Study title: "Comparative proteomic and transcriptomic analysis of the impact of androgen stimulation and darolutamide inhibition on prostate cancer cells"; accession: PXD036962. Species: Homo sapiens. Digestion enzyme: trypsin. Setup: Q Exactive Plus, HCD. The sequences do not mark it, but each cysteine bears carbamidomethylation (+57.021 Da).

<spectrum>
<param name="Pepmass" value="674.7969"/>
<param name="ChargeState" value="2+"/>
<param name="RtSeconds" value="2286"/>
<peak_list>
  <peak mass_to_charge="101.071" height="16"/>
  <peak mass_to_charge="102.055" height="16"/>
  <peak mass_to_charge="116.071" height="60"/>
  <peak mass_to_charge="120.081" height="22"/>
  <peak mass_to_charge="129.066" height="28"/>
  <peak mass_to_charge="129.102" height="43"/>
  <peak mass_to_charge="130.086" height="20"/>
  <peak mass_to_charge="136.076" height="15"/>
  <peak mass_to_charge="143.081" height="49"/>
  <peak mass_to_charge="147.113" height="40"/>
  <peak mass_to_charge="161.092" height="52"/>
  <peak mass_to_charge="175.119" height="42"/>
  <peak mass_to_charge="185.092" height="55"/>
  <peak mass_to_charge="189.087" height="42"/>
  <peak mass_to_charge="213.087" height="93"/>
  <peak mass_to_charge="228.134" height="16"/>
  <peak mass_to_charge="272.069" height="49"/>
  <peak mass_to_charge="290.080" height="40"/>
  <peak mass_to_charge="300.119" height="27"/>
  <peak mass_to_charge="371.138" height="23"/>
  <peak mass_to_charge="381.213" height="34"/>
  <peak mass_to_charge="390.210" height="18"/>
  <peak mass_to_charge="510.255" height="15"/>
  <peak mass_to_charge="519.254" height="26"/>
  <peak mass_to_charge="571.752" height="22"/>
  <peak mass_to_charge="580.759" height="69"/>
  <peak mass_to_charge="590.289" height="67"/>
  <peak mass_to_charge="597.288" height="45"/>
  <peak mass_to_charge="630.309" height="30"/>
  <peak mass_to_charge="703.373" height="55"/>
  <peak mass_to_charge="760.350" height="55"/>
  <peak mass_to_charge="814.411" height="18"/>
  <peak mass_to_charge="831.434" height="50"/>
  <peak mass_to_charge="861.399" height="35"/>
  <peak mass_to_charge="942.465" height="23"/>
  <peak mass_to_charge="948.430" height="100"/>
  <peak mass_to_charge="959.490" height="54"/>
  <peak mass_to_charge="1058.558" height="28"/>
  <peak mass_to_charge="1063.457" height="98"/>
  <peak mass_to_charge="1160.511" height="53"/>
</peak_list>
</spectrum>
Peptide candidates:
  STPDSTYSESFK, 99%
Modifications: none
Elemental formula: C58H85N13O24
Monoisotopic mass: 1347.5830 Da
Organism: Homo sapiens
Precursor neutral mass: 1347.579 Da
Fragment annotation:
ion	m/z
y1	147.11
y3	381.21
y4	510.26
y5	597.29
y6	760.35
y7	861.40
y8	948.43
y9	1063.46
y10	1160.51
y10 2+	580.76
b2	189.09
y1-H2O	129.10
y1-NH3	130.09
y10-H2O 2+	571.75
a2	161.09
internal PD-CO	185.09
internal PD	213.09
internal PDS	300.12
imm. E	102.06
imm. F	120.08
imm. Y	136.08
Probably mixed in: ECVQQLAENTR/2 at m/z 674.32, with y1 175.12, b2 290.08, y3 390.21, y4 519.25, y5 590.29, y6 703.37, y7 831.43, y8 959.49, y9 1058.56